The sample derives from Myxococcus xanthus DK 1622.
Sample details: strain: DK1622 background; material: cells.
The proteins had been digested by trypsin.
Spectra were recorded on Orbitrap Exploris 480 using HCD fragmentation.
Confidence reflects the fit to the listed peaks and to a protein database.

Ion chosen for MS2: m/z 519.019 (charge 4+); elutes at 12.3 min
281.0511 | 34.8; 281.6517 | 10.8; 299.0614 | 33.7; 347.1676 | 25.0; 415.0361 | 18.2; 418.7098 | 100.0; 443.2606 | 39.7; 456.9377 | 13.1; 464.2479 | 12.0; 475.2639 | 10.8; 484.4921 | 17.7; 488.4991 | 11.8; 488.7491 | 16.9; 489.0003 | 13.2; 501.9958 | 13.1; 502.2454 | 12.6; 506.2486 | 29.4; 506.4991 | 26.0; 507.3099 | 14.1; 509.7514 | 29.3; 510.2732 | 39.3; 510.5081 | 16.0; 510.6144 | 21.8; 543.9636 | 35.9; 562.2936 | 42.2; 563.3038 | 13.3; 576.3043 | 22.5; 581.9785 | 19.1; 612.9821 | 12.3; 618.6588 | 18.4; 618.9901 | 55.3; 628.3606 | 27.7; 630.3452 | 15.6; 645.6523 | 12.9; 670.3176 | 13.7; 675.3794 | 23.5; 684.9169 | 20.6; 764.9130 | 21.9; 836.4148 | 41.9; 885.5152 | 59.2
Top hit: SNQNTC[+57.0215]LNQKPIISKGDR 99%
Modified residues: carbamidomethylation on C6; Elemental formula: C84H145N29O30S; Intensity explained: 36%; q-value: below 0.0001; From protein: DNA-directed RNA polymerase subunit beta (rpoB, Q1D7U3); Organism: Myxococcus xanthus; Observed mass: 2072.047 Da; Order not fixed by the main ion series: S1-Q3, N8-Q9, P11-I12, G16-R18
Peak identities:
y3 347.17
y4 475.26
y5 562.29
y5++ 281.65
y6 675.38
y8 885.52
y8++ 443.26
y9++ 507.31
y11++ 628.36
y12+++ 456.94
y13++ 764.91
y14+++ 543.96
y15+++ 581.98
b15+++ 576.30